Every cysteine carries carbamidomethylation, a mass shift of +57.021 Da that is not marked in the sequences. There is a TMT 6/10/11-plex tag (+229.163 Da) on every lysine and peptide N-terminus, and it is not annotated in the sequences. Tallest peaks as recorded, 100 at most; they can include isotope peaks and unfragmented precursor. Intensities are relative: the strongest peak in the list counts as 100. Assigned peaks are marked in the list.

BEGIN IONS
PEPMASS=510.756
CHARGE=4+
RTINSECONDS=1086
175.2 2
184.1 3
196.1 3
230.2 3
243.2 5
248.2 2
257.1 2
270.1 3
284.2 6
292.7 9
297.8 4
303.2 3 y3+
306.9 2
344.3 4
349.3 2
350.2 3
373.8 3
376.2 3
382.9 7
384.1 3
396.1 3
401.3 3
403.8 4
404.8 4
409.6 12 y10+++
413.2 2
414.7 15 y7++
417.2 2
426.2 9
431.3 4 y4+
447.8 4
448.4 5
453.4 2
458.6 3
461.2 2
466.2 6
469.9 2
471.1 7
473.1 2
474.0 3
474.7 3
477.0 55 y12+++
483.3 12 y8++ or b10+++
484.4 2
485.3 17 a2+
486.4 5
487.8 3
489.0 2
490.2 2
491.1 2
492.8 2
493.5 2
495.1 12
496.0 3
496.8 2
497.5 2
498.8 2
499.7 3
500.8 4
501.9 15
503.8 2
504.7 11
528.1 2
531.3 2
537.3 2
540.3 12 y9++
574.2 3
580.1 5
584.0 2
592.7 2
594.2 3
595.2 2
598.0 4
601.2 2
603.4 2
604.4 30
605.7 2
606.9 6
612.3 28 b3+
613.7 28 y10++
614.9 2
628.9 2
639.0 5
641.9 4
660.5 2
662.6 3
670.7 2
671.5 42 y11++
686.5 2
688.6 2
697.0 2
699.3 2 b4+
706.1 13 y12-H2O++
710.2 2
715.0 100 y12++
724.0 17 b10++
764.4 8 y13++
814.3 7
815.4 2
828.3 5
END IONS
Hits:
  PWVSDFNHPHYQAGR	99%
Modifications: only the fixed ones
Elemental formula: C91[13C]4H131N26[15N]O24
Matched intensity: 54%
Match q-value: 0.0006
From protein: Cytosolic non-specific dipeptidase (Cndp2, Q9D1A2)
Observed mass: 2038.995 Da

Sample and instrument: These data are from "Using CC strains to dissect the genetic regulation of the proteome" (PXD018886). The sample was taken from Mus musculus. Liver proteomes from male and female mice of 58 Collaborative Cross inbred strains were profiled to study genetic and sex regulation of protein abundance and map protein QTLs. Samples were multiplexed in twelve TMT11plex sets with a pooled reference channel, each fractionated before LC-MS/MS. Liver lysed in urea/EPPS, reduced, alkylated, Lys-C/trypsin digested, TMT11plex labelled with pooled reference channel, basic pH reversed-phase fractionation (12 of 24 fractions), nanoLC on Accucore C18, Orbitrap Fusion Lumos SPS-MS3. Sample details: material: liver; strain: Collaborative Cross inbred strains (mixed); mixed: 10 Collaborative Cross mice of both sexes plus pooled reference channel. Proteolytic enzyme: trypsin. Mass spectrometer Orbitrap Fusion Lumos, fragmentation CID. Fragment masses are of low resolution, good to about 0.5 m/z.